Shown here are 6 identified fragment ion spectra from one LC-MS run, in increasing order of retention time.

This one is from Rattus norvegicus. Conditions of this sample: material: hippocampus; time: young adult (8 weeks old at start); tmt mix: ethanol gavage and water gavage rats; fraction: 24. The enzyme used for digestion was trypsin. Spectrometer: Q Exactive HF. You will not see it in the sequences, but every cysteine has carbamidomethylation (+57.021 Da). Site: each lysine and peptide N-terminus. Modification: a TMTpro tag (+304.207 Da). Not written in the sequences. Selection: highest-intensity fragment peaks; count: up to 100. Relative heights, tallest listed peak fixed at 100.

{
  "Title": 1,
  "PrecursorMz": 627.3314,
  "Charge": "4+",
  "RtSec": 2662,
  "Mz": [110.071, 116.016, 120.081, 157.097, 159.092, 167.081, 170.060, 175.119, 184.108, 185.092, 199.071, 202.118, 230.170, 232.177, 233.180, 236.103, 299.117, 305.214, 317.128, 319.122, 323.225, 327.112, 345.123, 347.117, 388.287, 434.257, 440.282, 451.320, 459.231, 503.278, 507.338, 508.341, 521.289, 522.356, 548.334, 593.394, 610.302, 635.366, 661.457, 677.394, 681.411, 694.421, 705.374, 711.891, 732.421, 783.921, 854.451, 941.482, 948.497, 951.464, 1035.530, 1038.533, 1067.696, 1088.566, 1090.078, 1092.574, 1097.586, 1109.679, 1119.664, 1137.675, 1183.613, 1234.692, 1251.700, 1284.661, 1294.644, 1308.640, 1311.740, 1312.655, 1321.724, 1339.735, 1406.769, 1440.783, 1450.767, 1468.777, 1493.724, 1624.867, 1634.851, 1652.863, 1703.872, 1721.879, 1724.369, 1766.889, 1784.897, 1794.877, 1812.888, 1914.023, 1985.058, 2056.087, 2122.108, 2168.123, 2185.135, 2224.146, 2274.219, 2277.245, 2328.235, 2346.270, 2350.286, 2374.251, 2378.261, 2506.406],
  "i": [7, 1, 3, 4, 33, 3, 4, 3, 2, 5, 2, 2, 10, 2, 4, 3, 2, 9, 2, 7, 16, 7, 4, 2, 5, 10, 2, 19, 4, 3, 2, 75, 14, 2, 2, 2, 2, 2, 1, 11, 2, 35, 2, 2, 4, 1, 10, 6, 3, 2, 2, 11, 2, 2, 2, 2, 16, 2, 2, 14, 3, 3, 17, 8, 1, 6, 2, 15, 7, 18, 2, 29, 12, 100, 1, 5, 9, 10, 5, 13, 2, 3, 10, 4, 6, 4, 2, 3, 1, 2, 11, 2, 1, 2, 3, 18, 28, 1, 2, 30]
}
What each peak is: b8 1468.78, y2 508.34, y3 694.42, Imm-W 159.09, a8 1440.78, y1 451.32, b7 1339.74, b2 521.29, b5 1137.68, b8-H2O 1450.77, y3-NH3 677.39, y6 1038.53, y10-NH3 1784.90, y4 854.45, b1 434.26, b10 1652.86, b10-H2O 1634.85, cleaved tag 305.21, internal PSC-H2O 327.11, b7-H2O 1321.72, internal CW-CO 319.12, y5 941.48, b11 1812.89, internal SP 185.09, a10 1624.87, internal SP-CO 157.10, internal PSC 345.12, b11-H2O 1794.88, internal PSKD 732.42, b6-H2O 1234.69, internal SP-H2O 167.08, b2-H2O 503.28, internal PSKDSE 948.50, a7 1311.74, b4 705.37, internal SKD 635.37, a5 1109.68, b5-H2O 1119.66, internal KD 548.33, internal CW 347.12
Sequence: ESPSKDSEPSCWGK
Confidence in the match: 0.99
Next best: none close
Calculated mass: 2505.2991 Da
Error: -1.0 ppm
Matched intensity: 63%
Stretches of unproven order: P3-S4, D6-S7
Probably mixed in: EVSDKDRDFAAAAAK [z=4] - y2 522.36, y3 593.39, b12 1914.02, b13 1985.06, b14 2056.09

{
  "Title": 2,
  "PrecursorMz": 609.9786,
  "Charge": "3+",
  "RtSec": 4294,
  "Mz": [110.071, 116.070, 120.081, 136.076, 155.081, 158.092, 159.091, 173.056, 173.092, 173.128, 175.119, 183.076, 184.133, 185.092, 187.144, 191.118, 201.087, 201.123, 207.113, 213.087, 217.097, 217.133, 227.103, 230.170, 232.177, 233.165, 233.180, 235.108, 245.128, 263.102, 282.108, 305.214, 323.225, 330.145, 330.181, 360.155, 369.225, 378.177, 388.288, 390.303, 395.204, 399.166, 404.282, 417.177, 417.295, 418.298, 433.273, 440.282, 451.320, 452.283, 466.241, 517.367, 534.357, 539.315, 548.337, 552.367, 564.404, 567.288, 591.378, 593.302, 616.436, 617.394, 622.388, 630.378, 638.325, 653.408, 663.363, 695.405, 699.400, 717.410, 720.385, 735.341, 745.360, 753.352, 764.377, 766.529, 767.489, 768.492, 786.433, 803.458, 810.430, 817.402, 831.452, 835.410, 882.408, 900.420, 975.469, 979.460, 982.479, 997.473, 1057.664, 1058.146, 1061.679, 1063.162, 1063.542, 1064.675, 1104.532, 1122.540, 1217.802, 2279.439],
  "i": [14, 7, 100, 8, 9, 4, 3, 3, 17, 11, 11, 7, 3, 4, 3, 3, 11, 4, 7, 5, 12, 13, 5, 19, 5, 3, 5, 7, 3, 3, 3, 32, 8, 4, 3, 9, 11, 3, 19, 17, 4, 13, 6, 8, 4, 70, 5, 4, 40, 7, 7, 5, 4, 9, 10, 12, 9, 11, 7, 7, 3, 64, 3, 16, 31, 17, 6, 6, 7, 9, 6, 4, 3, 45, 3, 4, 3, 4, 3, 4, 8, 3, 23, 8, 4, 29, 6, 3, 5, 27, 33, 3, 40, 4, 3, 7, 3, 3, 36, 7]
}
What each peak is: Imm-F 120.08, b1 418.30, y7 753.35, cleaved tag 305.21, y6 638.33, y8 900.42, y9 997.47, b5 831.45, a1 390.30, b3 630.38, y5 567.29, y1 175.12, b4 717.41, internal PFD 360.16, Imm-Y 136.08, y4 466.24, b4-H2O 699.40, y3 395.20, y1-NH3 158.09, a5 803.46, y8-H2O 882.41, y7-H2O 735.34, y3-NH3 378.18, y9-H2O 979.46
Sequence: IPDSNPFDATAGYR
Confidence in the match: 0.99
Next best: none close
Calculated mass: 1826.9124 Da
Error: +0.9 ppm
Matched intensity: 41%
Stretches of unproven order: P2-D3, G12-Y13

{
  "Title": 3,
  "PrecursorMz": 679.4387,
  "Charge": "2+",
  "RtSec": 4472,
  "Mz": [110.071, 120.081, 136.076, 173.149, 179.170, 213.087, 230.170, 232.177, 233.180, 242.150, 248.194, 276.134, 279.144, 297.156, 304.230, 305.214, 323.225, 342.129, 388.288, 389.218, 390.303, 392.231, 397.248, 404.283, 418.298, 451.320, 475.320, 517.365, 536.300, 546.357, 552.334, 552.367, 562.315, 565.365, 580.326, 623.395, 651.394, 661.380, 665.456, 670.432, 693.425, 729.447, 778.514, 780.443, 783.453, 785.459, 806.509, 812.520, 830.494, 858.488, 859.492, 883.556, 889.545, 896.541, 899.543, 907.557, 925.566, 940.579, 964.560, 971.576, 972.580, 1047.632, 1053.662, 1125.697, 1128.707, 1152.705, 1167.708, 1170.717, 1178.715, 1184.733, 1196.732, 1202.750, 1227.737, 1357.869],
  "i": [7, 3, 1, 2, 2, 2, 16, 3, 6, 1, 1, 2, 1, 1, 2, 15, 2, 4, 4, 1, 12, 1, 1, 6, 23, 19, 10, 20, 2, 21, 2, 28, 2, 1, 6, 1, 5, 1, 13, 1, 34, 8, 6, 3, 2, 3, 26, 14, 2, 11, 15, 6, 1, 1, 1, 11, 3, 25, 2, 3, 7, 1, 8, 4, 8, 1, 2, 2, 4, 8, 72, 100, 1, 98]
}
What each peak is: parent 1357.87, b4 693.43, y2 552.37, b5 806.51, y6 940.58, b1 418.30, b3 546.36, y1 451.32, cleaved tag 305.21, y4 812.52, y3 665.46, a1 390.30, b6 907.56, b2 475.32, y5 883.56, a5 778.51, Imm-F 120.08, internal GAF 276.13, b6-H2O 889.55, parent-H2O++ 670.43, internal GAFI 389.22
Sequence: LGAFITK
Confidence in the match: 0.99
Next best: none close
Calculated mass: 1356.8626 Da
Error: +0.2 ppm
Matched intensity: 50%
Protein match: Regulating synaptic membrane exocytosis protein 1 (Rims1, Q9JIR4)
Stretches of unproven order: none

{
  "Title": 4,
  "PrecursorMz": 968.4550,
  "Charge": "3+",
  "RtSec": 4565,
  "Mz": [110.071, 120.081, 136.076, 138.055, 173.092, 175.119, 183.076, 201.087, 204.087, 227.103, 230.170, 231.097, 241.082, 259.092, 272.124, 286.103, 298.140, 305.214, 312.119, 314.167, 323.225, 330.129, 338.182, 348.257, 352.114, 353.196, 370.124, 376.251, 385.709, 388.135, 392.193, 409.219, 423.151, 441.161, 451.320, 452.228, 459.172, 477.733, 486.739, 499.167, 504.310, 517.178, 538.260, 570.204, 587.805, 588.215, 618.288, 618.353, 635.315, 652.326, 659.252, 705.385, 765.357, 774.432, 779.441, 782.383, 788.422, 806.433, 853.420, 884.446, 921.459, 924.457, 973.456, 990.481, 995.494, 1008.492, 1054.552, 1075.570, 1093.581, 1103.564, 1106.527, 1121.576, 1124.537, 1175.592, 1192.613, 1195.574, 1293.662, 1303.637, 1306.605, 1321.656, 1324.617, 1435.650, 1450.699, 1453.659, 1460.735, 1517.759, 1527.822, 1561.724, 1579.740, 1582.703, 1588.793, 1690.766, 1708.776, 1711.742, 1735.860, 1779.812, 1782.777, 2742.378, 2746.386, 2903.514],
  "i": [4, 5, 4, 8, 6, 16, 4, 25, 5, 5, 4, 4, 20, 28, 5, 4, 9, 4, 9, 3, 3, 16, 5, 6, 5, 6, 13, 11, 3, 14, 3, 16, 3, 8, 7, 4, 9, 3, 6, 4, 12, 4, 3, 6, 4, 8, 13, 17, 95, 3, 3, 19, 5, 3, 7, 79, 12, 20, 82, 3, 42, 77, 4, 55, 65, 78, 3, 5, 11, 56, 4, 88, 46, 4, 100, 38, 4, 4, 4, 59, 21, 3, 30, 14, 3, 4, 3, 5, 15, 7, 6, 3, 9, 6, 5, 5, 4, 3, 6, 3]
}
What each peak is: b9 1192.61, y5 635.32, b8 1121.58, y7 853.42, y6 782.38, b7 1008.49, y8 924.46, y9 995.49, b10 1321.66, b8-H2O 1103.56, b7-H2O 990.48, y10 1124.54, b6 921.46, y11 1195.57, b11 1450.70, internal EE 259.09, internal AE 201.09, y12 1324.62, b5 806.43, internal EE-H2O 241.08, b4 705.39, b3 618.35, y1 175.12, internal AEE 330.13, y3 409.22, b12 1579.74, internal EEE 388.14, y13 1453.66, y5-NH3 618.29, internal EEE-H2O 370.12, b2 504.31, b5-H2O 788.42, a8 1093.58, b1 376.25, internal AEEE 459.17, internal AEE-H2O 312.12, internal PEA 298.14, b13 1708.78, y14 1582.70, internal AE-CO 173.09, y15 1711.74, a1 348.26, y2 338.18, y6-NH3 765.36, internal PE 227.10, internal AEA 272.12, b12-H2O 1561.72, b14 1779.81, Imm-F 120.08, internal EEEE 517.18, b9-NH3 1175.59, internal EE-CO 231.10, internal AE-H2O 183.08, Imm-Y 136.08, y16 1782.78, y10-H2O 1106.53, y12-H2O 1306.61, b10-H2O 1303.64, a10 1293.66, cleaved tag 305.21, b13-H2O 1690.77, y4 538.26, y3-NH3 392.19, y13-H2O 1435.65
Sequence: AQNSTDSLAEEEEAEAAAFPEAYR
Confidence in the match: 0.99
Next best: none close
Calculated mass: 2902.3429 Da
Error: +0.1 ppm
Matched intensity: 90%
Protein match: Brain-enriched guanylate kinase-associated protein (Begain, O88881)
Stretches of unproven order: none

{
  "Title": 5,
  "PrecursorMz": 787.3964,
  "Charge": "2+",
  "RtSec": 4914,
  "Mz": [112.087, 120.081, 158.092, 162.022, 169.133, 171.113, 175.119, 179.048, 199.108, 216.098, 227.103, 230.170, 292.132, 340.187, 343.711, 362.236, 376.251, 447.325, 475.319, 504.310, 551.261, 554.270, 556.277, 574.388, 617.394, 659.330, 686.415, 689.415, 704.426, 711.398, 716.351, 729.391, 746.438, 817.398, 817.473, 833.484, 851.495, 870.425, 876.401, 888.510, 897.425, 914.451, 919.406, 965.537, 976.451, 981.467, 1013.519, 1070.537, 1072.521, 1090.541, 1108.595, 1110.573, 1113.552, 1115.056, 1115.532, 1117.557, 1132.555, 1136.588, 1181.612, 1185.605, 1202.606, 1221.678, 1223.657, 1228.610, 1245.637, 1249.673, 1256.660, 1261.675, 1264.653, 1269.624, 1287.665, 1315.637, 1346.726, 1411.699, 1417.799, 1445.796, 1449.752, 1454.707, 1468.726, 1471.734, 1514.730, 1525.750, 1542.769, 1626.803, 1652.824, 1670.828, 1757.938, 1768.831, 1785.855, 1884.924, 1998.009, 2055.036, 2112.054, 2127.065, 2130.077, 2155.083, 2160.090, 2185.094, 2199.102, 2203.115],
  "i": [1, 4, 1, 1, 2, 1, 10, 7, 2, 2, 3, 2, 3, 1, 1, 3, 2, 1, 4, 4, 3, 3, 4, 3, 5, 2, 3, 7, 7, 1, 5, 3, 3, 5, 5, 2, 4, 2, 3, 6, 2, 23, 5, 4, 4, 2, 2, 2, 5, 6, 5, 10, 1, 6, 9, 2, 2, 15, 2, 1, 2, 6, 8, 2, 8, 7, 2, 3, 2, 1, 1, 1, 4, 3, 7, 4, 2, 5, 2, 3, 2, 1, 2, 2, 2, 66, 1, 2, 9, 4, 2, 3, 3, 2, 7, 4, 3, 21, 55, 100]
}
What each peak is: b4 704.43, y1 179.05, b3 617.39, b2 504.31, Imm-F 120.08, b5 851.50, b6 965.54, b4-H2O 686.42, y2 292.13, b5-H2O 833.48, b1 376.25, b8 1181.61, b9-H2O 1264.65
Sequence: AQLSFNTDTLC
Confidence in the match: 0.90
Next best: none close
Calculated mass: 1572.7778 Da
Error: +0.3 ppm
Matched intensity: 8%
Protein match: ATP-binding cassette sub-family A member 2 (Abca2, Q9ESR9)
Stretches of unproven order: T7-D8

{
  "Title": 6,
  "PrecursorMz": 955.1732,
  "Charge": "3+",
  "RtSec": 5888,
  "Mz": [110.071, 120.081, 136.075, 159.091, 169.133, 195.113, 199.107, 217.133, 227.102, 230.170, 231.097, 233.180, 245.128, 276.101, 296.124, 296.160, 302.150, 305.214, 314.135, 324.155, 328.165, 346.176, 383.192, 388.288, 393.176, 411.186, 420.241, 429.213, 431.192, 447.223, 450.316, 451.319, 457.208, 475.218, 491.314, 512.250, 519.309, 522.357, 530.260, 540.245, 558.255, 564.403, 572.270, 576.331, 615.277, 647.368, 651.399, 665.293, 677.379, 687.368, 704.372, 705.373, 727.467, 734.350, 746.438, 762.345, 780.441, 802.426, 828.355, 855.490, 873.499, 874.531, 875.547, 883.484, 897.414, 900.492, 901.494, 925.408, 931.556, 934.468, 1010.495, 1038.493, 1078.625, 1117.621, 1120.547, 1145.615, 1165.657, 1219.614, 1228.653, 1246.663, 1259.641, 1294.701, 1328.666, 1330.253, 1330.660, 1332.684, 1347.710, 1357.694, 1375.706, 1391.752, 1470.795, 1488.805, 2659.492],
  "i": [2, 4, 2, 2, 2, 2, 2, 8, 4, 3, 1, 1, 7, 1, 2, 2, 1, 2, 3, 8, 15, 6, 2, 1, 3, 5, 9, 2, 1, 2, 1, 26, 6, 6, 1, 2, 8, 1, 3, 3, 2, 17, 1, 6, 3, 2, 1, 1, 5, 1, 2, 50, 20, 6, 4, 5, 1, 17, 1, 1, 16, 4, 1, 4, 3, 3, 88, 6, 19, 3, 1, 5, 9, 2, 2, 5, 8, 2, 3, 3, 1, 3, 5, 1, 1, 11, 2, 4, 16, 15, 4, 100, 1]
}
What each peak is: y10 1488.81, b6 901.49, b4 705.37, y1 451.32, y3 727.47, y5 931.56, b5 802.43, y2 564.40, a6 873.50, b10 1375.71, y9 1391.75, internal PFT-H2O 328.17, b1 420.24, y6 1078.63, internal EPP 324.16, internal PF-CO 217.13, b2 519.31, y7 1165.66, internal PF 245.13, b3 576.33, internal PFT 346.18, internal PFTE 475.22, a4 677.38, internal PPES 411.19, b8 1145.62, b10-H2O 1357.69, y4 874.53, y10-H2O 1470.80, internal EP 227.10, Imm-F 120.08, b6-H2O 883.48, b9 1246.66, internal PES 314.14, internal PPESFG 615.28, y8 1294.70, b9-H2O 1228.65, internal PPESF 558.26, internal PP 195.11, a10 1347.71, cleaved tag 305.21, a8 1117.62, internal EP-CO 199.11, Imm-Y 136.08, internal VGEP 383.19, internal PES-H2O 296.12, b4-H2O 687.37, internal PESFGF 665.29, internal PFTEP 572.27, internal TE 231.10, a2 491.31
Sequence: DVGEPVPFTEPPESFGFYIK
Confidence in the match: 0.99
Next best: none close
Calculated mass: 2862.4977 Da
Error: +0.0 ppm
Matched intensity: 83%
Protein match: Leucine-rich PPR motif-containing protein, mitochondrial (Lrpprc, Q5SGE0)
Stretches of unproven order: P7-F8